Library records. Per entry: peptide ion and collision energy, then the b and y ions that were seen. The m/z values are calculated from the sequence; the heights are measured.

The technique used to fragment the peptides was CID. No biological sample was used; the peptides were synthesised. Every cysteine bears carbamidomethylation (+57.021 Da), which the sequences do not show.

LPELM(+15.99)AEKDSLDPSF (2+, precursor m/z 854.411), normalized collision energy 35
[
[253.12, 5] = y2
[340.19, 9] = b3
[350.17, 100] = y3
[453.27, 5] = b4
[454.72, 2] = y8++
[464.74, 2] = b8++
[465.20, 25] = y4
[519.24, 1] = y9++
[522.26, 3] = b9++
[554.76, 3] = y10++
[565.77, 1] = b10++
[578.28, 3] = y5
[600.31, 12] = b5
[622.32, 6] = b11++
[628.28, 3] = y11++
[665.31, 7] = y6
[671.34, 16] = b6
[679.83, 43] = b12++
[684.82, 5] = y12++
[728.36, 16] = b13++
[749.34, 7] = y13++
[771.87, 59] = b14++
[780.34, 14] = y7
[797.87, 34] = y14++
[800.39, 45] = b7
]

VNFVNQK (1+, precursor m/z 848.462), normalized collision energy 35
[
[275.17, 7] = y2
[361.19, 77] = b3
[389.21, 100] = y3
[460.26, 25] = b4
[488.28, 36] = y4
[574.30, 24] = b5
[635.35, 93] = y5
[702.36, 62] = b6
[749.39, 22] = y6
]

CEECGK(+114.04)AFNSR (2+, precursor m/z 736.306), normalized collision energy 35
[
[262.15, 18] = y2
[290.08, 12] = b2
[376.19, 24] = y3
[419.12, 19] = b3
[447.23, 3] = y7++
[475.18, 1] = b7++
[523.26, 70] = y4
[527.25, 4] = y8++
[579.15, 9] = b4
[591.77, 15] = y9++
[594.30, 100] = y5
[636.18, 9] = b5
[649.25, 4] = b10++
[656.29, 5] = y10++
[836.44, 11] = y6
[878.31, 26] = b6
[893.46, 49] = y7
[949.35, 27] = b7
[1053.49, 31] = y8
[1096.42, 24] = b8
[1182.53, 20] = y9
[1210.46, 11] = b9
[1297.49, 7] = b10
]

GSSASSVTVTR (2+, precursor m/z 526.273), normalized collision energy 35
[
[175.12, 9] = y1
[232.09, 14] = b3
[276.17, 28] = y2
[303.13, 19] = b4
[331.70, 1] = y6++
[375.24, 31] = y3
[390.16, 17] = b5
[410.73, 2] = y8++
[454.25, 23] = y9++
[476.28, 100] = y4
[477.19, 28] = b6
[497.76, 3] = y10++
[575.35, 51] = y5
[576.26, 32] = b7
[662.38, 70] = y6
[677.31, 9] = b8
[749.42, 98] = y7
[776.38, 7] = b9
[820.45, 21] = y8
[877.43, 4] = b10
[907.48, 5] = y9
]

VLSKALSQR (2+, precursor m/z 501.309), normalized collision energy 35
[
[175.12, 28] = y1
[213.16, 13] = b2
[214.65, 4] = b4++
[252.15, 2] = y4++
[287.67, 9] = y5++
[300.19, 9] = b3
[303.18, 10] = y2
[351.72, 18] = y6++
[390.21, 30] = y3
[395.23, 100] = y7++
[414.25, 4] = b8++
[428.29, 11] = b4
[451.77, 53] = y8++
[574.33, 97] = y5
[612.41, 14] = b6
[699.44, 5] = b7
[702.43, 22] = y6
[789.46, 60] = y7
[827.50, 8] = b8
[902.54, 2] = y8
]